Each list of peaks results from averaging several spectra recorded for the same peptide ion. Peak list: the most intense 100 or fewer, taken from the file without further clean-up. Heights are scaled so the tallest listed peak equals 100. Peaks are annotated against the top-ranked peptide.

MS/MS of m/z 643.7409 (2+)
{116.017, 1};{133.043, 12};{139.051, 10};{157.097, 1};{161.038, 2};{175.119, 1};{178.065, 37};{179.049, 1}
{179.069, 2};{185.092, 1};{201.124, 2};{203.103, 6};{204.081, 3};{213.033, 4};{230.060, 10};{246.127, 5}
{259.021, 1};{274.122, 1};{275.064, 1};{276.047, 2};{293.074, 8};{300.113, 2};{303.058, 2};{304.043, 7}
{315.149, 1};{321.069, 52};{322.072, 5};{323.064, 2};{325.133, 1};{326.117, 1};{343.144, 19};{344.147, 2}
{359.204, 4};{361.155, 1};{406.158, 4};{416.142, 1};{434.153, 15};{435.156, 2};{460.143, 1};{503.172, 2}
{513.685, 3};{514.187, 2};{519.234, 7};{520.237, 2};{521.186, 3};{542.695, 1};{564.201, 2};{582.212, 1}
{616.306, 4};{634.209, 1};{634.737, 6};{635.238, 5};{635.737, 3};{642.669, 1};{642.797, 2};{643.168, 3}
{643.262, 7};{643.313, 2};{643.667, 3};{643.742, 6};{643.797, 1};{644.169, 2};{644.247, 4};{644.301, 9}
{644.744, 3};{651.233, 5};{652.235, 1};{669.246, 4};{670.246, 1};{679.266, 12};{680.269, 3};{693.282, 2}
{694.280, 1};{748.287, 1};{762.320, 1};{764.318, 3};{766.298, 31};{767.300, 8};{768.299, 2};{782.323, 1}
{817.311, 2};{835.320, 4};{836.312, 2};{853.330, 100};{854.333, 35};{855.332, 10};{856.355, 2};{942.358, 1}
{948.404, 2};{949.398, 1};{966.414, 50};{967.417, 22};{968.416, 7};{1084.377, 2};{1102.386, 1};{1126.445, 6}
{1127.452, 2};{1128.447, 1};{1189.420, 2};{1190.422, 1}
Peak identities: [(133.043, "a1"), (185.092, "y2-H2O"), (201.124, "internal IS"), (203.103, "y2"), (246.127, "internal C[+57.0215]I-CO"), (274.122, "internal C[+57.0215]I"), (293.074, "a2"), (303.058, "b2-H2O"), (321.069, "b2"), (322.072, "b2 iso1"), (343.144, "internal C[+57.0215]IS-H2O"), (344.147, "internal C[+57.0215]IS-H2O iso1"), (359.204, "y3"), (361.155, "internal C[+57.0215]IS"), (406.158, "a3"), (416.142, "b3-H2O"), (434.153, "b3"), (435.156, "b3 iso1"), (503.172, "b4-H2O"), (519.234, "y4"), (520.237, "y4 iso1"), (521.186, "b4"), (542.695, "b8^2+"), (564.201, "internal SC[+57.0215]C[+57.0215]R"), (582.212, "b9-H2O^2+"), (634.737, "precursor-H2O^2+"), (635.238, "precursor-H2O^2+ iso1"), (635.737, "precursor-H2O^2+ iso2"), (643.742, "precursor^2+"), (644.247, "precursor^2+ iso1"), (644.744, "precursor^2+ iso2"), (679.266, "y5"), (680.269, "y5 iso1"), (748.287, "y6-H2O"), (766.298, "y6"), (767.300, "y6 iso1"), (768.299, "y6 iso2"), (835.320, "y7-H2O"), (836.312, "y7-H2O iso1"), (853.330, "y7"), (854.333, "y7 iso1"), (855.332, "y7 iso2"), (948.404, "y8-H2O"), (949.398, "y8-H2O iso1"), (966.414, "y8"), (967.417, "y8 iso1"), (968.416, "y8 iso2"), (1084.377, "b8"), (1126.445, "y9"), (1127.452, "y9 iso1"), (1128.447, "y9 iso2")]
Top candidate: C[+57.0215]C[+57.0215]ISSC[+57.0215]C[+57.0215]RPS [high, 99%]
Mods: carbamidomethylation on C1, carbamidomethylation on C2, carbamidomethylation on C6 and carbamidomethylation on C7 | Molecular formula: C46H79N17O18S4 | Theoretical neutral mass: 1285.4672 Da | Explained intensity: 75% | Bond coverage: 8 of 9

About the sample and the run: organism=Homo sapiens. Fragmentation was done with HCD.